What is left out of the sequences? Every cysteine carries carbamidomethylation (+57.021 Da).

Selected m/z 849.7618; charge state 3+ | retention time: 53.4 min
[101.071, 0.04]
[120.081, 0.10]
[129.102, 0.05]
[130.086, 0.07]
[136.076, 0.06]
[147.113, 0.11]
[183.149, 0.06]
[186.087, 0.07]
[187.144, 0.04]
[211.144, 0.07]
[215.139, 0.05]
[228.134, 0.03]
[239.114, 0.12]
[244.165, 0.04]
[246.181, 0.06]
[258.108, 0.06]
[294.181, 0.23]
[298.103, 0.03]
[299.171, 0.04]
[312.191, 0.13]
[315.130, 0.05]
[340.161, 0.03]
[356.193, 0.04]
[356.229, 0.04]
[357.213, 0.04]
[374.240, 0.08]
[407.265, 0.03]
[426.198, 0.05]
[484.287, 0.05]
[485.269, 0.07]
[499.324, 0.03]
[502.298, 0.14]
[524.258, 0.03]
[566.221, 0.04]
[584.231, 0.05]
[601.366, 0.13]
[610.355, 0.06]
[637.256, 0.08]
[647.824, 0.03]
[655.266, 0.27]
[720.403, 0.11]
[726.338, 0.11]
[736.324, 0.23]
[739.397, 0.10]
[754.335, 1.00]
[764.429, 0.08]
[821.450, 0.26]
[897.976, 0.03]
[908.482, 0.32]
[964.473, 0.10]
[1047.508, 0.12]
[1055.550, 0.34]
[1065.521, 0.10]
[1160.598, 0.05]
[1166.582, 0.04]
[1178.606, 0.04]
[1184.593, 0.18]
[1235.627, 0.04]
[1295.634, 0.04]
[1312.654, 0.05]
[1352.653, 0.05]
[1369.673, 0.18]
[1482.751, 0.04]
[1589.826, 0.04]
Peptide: THTQ[Deamidated]DAVPLTLGQEFSGYVQQVK (0.98)
Mods: deamidation on Q4 | Intensity explained: 94% | From protein: Fumarate hydratase, mitochondrial (FH, P07954) | Protein positions: 234-256 | Stretches of unproven order: T1-H2, Q4-D5
Labelled peaks:
[101.071, 0.04] Imm-Q
[120.081, 0.10] Imm-F
[129.102, 0.05] y1-H2O
[130.086, 0.07] y1-NH3
[136.076, 0.06] Imm-Y
[147.113, 0.11] y1
[183.149, 0.06] internal-PL-CO
[186.087, 0.07] internal-GQ
[187.144, 0.04] internal-LT-CO
[211.144, 0.07] internal-PL
[215.139, 0.05] internal-LT
[228.134, 0.03] internal-VQ
[239.114, 0.12] b2
[244.165, 0.04] none
[246.181, 0.06] y2
[258.108, 0.06] internal-QE
[294.181, 0.23] internal-PLT-H2O
[298.103, 0.03] none
[299.171, 0.04] internal-LGQ
[312.191, 0.13] internal-PLT
[315.130, 0.05] internal-GQE
[340.161, 0.03] b3
[356.193, 0.04] internal-VQQ
[356.229, 0.04] y3-H2O
[357.213, 0.04] y3-NH3
[374.240, 0.08] y3
[407.265, 0.03] none
[426.198, 0.05] b8 2+
[484.287, 0.05] y4-H2O
[485.269, 0.07] y4-NH3
[499.324, 0.03] none
[502.298, 0.14] y4
[524.258, 0.03] b10-H2O 2+
[566.221, 0.04] b5-H2O
[584.231, 0.05] b5
[601.366, 0.13] y5
[610.355, 0.06] internal-PLTLGQ
[637.256, 0.08] b6-H2O
[647.824, 0.03] y11-H2O 2+
[655.266, 0.27] b6
[720.403, 0.11] none
[726.338, 0.11] a7
[736.324, 0.23] b7-H2O
[739.397, 0.10] none
[754.335, 1.00] b7
[764.429, 0.08] y6
[821.450, 0.26] y7
[897.976, 0.03] none
[908.482, 0.32] y8
[964.473, 0.10] b9
[1047.508, 0.12] b10-H2O
[1055.550, 0.34] y9
[1065.521, 0.10] b10
[1160.598, 0.05] b11-H2O
[1166.582, 0.04] y10-H2O
[1178.606, 0.04] b11
[1184.593, 0.18] y10
[1235.627, 0.04] b12
[1295.634, 0.04] y11-NH3
[1312.654, 0.05] y11
[1352.653, 0.05] y12-NH3
[1369.673, 0.18] y12
[1482.751, 0.04] y13
[1589.826, 0.04] none

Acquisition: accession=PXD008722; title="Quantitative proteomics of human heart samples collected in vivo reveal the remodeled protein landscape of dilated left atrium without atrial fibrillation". Sample source (organism): Homo sapiens. Sample conditions: material: right atrium biopsy; clinical group: mitral valve regurgitation; fraction: 8. Protease for the digest: trypsin. Mass spectrometer Q Exactive, fragmentation HCD.